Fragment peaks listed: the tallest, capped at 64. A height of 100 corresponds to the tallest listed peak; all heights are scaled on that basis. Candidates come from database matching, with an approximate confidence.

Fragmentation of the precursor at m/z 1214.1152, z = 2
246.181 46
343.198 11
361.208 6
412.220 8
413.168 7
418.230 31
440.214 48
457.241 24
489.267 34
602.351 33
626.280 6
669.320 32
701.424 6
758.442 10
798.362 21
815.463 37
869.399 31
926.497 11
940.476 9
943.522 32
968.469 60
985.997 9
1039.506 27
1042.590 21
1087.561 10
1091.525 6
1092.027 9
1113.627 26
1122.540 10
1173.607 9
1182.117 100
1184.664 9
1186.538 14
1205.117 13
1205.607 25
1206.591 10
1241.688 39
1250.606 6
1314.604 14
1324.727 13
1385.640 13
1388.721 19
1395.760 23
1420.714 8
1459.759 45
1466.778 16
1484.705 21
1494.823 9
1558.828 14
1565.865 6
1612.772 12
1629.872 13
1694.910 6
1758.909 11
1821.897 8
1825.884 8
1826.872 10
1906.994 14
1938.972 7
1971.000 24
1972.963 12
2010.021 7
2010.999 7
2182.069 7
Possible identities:
1. KDVNPDEAVAM(ox)GAAVQGGVLAGDVK (confident, 99%)
Molecular formula: C102H171N29O37S; Monoisotopic mass: 2426.2111 Da; Cleavages seen: 20 of 24; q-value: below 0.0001; Measured neutral mass: 2426.216 Da
Fragment ions: 246.181 is y2 | 343.198 is b3 | 361.208 is y3 | 413.168 is int(PDEA) | 418.230 is y4 | 440.214 is b4-17 | 457.241 is b4 | 489.267 is y5 | 602.351 is y6 | 669.320 is b6 | 701.424 is y7 | 758.442 is y8 | 798.362 is b7 | 815.463 is y9 | 869.399 is b8 | 926.497 is y10-17 | 940.476 is a9 | 943.522 is y10 | 968.469 is b9 | 985.997 is y21(2+) | 1039.506 is b10 | 1042.590 is y11 | 1091.525 is b23(2+) | 1092.027 is b23(2+) iso1 | 1113.627 is y12 | 1122.540 is b11-64 | 1182.117 is parent-64(2+) | 1184.664 is y13 | 1186.538 is b11 | 1205.117 is parent-18(2+) | 1205.607 is parent-17(2+) | 1241.688 is y14 | 1250.606 is b13-64 | 1314.604 is b13 | 1324.727 is y15-64 | 1385.640 is b14 | 1388.721 is y15 | 1395.760 is y16-64 | 1420.714 is b15-64 | 1459.759 is y16 | 1484.705 is b15 | 1494.823 is y17-64 | 1558.828 is y17 | 1565.865 is y18-64 | 1612.772 is b16 | 1629.872 is y18 | 1694.910 is y19-64 | 1758.909 is y19 | 1825.884 is b19 | 1826.872 is b19 iso1 | 1906.994 is y21-64 | 1938.972 is b20 | 1971.000 is y21

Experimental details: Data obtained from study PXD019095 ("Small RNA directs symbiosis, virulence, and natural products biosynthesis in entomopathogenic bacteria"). The sample under study is from Photorhabdus laumondii. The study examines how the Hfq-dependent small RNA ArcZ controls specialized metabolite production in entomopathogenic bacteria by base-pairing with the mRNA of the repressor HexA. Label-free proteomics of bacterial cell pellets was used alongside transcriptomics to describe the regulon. Enzymatic digestion was performed using trypsin. MS used: Q Exactive.